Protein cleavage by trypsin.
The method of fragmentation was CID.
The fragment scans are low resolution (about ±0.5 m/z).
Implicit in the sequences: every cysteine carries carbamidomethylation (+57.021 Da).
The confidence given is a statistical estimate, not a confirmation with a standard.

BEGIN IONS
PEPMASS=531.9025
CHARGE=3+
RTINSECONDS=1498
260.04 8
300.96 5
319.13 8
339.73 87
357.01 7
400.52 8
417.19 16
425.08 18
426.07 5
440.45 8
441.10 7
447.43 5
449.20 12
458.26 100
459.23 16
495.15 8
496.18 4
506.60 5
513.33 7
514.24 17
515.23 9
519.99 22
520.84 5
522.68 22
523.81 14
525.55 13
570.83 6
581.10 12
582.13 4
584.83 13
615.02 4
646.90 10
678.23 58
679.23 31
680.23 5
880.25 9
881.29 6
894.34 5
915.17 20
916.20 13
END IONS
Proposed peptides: {"YHGHSMSDPGVSYR isolated at M+1": "90%"}
PTMs: none; Calculated monoisotopic mass: 1591.6838 Da; Explained intensity: 70%; Cleavages seen: 8 of 13; Order not fixed by the main ion series: Y1-H2, G3-H4, G10-V11, S12-R14
Fragment assignments: 300.96: b2; 339.73: y6++; 400.52: b7++; 425.08: y3; 426.07: y3 iso1; 440.45: y8++; 449.20: b8-H2O++; 458.26: b8++; 495.15: b4; 525.55: precursor-H2O+++; 581.10: y5; 582.13: b5; 584.83: b11++; 646.90: y12++; 678.23: y6; 679.23: y6 iso1; 880.25: y8; 881.29: y8 iso1; 915.17: b8; 916.20: b8 iso1